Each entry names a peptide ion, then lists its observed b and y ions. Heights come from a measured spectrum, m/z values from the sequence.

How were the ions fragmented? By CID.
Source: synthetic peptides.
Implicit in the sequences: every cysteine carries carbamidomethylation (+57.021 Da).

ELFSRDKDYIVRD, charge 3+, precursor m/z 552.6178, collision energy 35
(243.134,8%) [b2]
(290.146,4%) [y2]
(389.214,26%) [y3]
(390.202,10%) [b3]
(438.732,6%) [b7^2+]
(454.745,24%) [y7^2+]
(477.234,8%) [b4]
(496.246,38%) [b8^2+]
(502.298,46%) [y4]
(512.259,6%) [y8^2+]
(577.777,4%) [b9^2+]
(590.309,6%) [y9^2+]
(633.336,20%) [b5]
(634.320,22%) [b10^2+]
(665.362,60%) [y5]
(683.854,2%) [b11^2+]
(707.360,100%) [y11^2+]
(748.362,6%) [b6]
(761.904,4%) [b12^2+]
(763.902,6%) [y12^2+]
(780.389,30%) [y6]
(876.457,4%) [b7]

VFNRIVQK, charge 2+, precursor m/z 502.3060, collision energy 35
(147.113,10%) [y1]
(244.166,3%) [y4^2+]
(247.144,9%) [b2]
(259.148,3%) [b4^2+]
(275.171,14%) [y2]
(315.690,2%) [b5^2+]
(322.216,1%) [y5^2+]
(361.187,2%) [b3]
(365.224,7%) [b6^2+]
(374.240,22%) [y3]
(379.238,8%) [y6^2+]
(429.253,8%) [b7^2+]
(452.772,44%) [y7^2+]
(487.324,23%) [y4]
(517.288,13%) [b4]
(630.372,31%) [b5]
(643.425,15%) [y5]
(729.441,100%) [b6]
(757.468,32%) [y6]
(857.499,80%) [b7]
(904.536,5%) [y7]

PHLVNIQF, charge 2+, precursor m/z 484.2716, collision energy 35
(166.086,27%) [y1]
(235.119,5%) [b2]
(294.145,21%) [y2]
(337.703,19%) [b6^2+]
(348.203,3%) [b3]
(401.732,100%) [b7^2+]
(407.229,10%) [y3]
(447.271,21%) [b4]
(521.272,10%) [y4]
(561.314,18%) [b5]
(620.340,3%) [y5]
(674.398,39%) [b6]
(802.457,71%) [b7]

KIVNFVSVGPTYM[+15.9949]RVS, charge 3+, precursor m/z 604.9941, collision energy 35
(242.186,3%) [b2]
(336.163,3%) [y5^2+]
(341.255,4%) [b3]
(351.221,4%) [b6^2+]
(361.219,10%) [y3]
(386.687,3%) [y6^2+]
(394.737,7%) [b7^2+]
(435.213,100%) [y7^2+]
(444.271,9%) [b8^2+]
(455.298,17%) [b4]
(463.724,51%) [y8^2+]
(472.782,49%) [b9^2+]
(508.255,16%) [y4]
(513.258,14%) [y9^2+]
(521.308,9%) [b10^2+]
(556.774,19%) [y10^2+]
(571.832,16%) [b11^2+]
(653.364,10%) [b12^2+]
(671.318,19%) [y5]
(679.842,4%) [y12^2+]
(701.434,25%) [b6]
(726.881,12%) [b13^2+]
(736.864,12%) [y13^2+]
(772.366,10%) [y6]
(786.398,13%) [y14^2+]
(788.466,26%) [b7]
(804.932,14%) [b14^2+]
(842.940,30%) [y15^2+]
(854.466,59%) [b15^2+]
(869.419,49%) [y7]
(887.535,49%) [b8]
(926.440,26%) [y8]
(944.556,58%) [b9]
(1112.541,4%) [y10]

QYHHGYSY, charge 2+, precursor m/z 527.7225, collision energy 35
(182.081,36%) [y1]
(269.113,93%) [y2]
(292.129,5%) [b2]
(382.162,5%) [y6^2+]
(393.670,11%) [b6^2+]
(429.188,100%) [b3]
(432.177,9%) [y3]
(437.186,58%) [b7^2+]
(463.693,4%) [y7^2+]
(489.198,9%) [y4]
(566.247,9%) [b4]
(623.268,5%) [b5]
(626.257,27%) [y5]
(763.316,24%) [y6]
(786.332,45%) [b6]
(873.364,7%) [b7]

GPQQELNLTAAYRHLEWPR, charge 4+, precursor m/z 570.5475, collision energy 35
(272.172,2%) [y2]
(283.140,4%) [b3]
(350.692,2%) [y5^2+]
(409.884,4%) [y9^3+]
(411.199,7%) [b4]
(419.222,4%) [y6^2+]
(433.563,18%) [y10^3+]
(458.251,10%) [y3]
(467.246,32%) [y11^3+]
(497.272,3%) [y7^2+]
(504.941,17%) [y12^3+]
(527.271,27%) [b14^3+]
(540.241,14%) [b5]
(542.955,22%) [y13^3+]
(578.804,5%) [y8^2+]
(580.650,13%) [y14^3+]
(587.294,4%) [y4]
(607.980,6%) [b16^3+]
(614.323,40%) [y9^2+]
(623.664,30%) [y15^3+]
(649.841,100%) [y10^2+]
(653.325,7%) [b6]
(666.350,43%) [y16^3+]
(670.006,3%) [b17^3+]
(700.378,93%) [y5]
(702.357,2%) [b18^3+]
(709.036,21%) [y17^3+]
(741.387,10%) [y18^3+]
(756.907,23%) [y12^2+]
(767.368,16%) [b7]
(790.402,9%) [b14^2+]
(813.929,15%) [y13^2+]
(837.437,1%) [y6]
(870.471,3%) [y14^2+]
(880.452,4%) [b8]
(934.992,3%) [y15^2+]
(981.500,1%) [b9]
(993.538,1%) [y7]

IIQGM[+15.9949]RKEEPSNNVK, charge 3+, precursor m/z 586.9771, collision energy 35
(227.175,6%) [b2]
(329.680,3%) [y6^2+]
(355.234,3%) [b3]
(422.247,1%) [b7^2+]
(474.267,1%) [y4]
(486.768,6%) [b8^2+]
(522.770,3%) [y9^2+]
(551.290,9%) [b9^2+]
(561.299,2%) [y5]
(600.820,2%) [y10^2+]
(658.352,23%) [y6]
(674.338,3%) [y11^2+]
(700.354,5%) [b12^2+]
(702.849,43%) [y12^2+]
(757.375,23%) [b13^2+]
(766.878,100%) [y13^2+]
(787.394,4%) [y7]
(806.909,13%) [b14^2+]
(823.420,12%) [y14^2+]
(843.487,1%) [b7]
(916.437,3%) [y8]

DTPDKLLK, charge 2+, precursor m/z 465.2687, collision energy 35
(147.113,3%) [y1]
(217.082,15%) [b2]
(260.197,2%) [y2]
(357.231,100%) [y6^2+]
(373.281,2%) [y3]
(407.755,99%) [y7^2+]
(429.162,2%) [b4]
(501.376,9%) [y4]
(616.403,4%) [y5]
(670.341,2%) [b6]
(713.456,76%) [y6]
(783.425,8%) [b7]